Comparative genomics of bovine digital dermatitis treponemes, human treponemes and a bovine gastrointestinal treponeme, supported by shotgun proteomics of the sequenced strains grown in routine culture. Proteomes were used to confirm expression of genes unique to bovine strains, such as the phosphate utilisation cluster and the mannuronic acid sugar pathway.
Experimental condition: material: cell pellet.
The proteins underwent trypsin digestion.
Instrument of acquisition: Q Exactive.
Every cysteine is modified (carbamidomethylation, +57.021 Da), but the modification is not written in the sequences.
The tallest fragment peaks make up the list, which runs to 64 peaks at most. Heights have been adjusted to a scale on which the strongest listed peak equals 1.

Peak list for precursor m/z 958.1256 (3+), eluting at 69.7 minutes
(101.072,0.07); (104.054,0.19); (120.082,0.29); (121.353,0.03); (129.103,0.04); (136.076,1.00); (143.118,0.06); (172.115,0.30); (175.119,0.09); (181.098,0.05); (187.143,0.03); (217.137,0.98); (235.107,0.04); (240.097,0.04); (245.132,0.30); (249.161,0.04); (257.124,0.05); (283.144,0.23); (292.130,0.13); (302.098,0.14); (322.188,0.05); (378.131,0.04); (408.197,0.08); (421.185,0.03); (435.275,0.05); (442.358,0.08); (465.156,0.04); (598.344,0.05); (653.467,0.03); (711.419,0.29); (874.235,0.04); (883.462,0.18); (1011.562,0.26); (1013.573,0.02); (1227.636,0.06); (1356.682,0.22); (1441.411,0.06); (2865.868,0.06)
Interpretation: MLYFDDAYQQQLETDKGDIYIFR (confidence 0.99)
Modified residues: none; Monoisotopic mass: 2871.3425 Da; Matched intensity: 79%
Peak identities:
(101.072,0.07) "imm. Q"; (104.054,0.19) "imm. M"; (120.082,0.29) "imm. F"; (121.353,0.03) "unassigned"; (129.103,0.04) "unassigned"; (136.076,1.00) "imm. Y"; (143.118,0.06) "unassigned"; (172.115,0.30) "unassigned"; (175.119,0.09) "y(1)"; (181.098,0.05) "unassigned"; (187.143,0.03) "unassigned"; (217.137,0.98) "a(2)"; (235.107,0.04) "internal AY"; (240.097,0.04) "unassigned"; (245.132,0.30) "b(2)"; (249.161,0.04) "unassigned"; (257.124,0.05) "internal QQ"; (283.144,0.23) "unassigned"; (292.130,0.13) "internal YQ"; (302.098,0.14) "internal DDA"; (322.188,0.05) "y(2)"; (378.131,0.04) "internal FDD"; (408.197,0.08) "b(3)"; (421.185,0.03) "unassigned"; (435.275,0.05) "y(3)"; (442.358,0.08) "unassigned"; (465.156,0.04) "unassigned"; (598.344,0.05) "unassigned"; (653.467,0.03) "unassigned"; (711.419,0.29) "y(5)"; (874.235,0.04) "unassigned"; (883.462,0.18) "y(7)"; (1011.562,0.26) "y(8)"; (1013.573,0.02) "unassigned"; (1227.636,0.06) "y(10)"; (1356.682,0.22) "y(11)"; (1441.411,0.06) "unassigned"; (2865.868,0.06) "unassigned"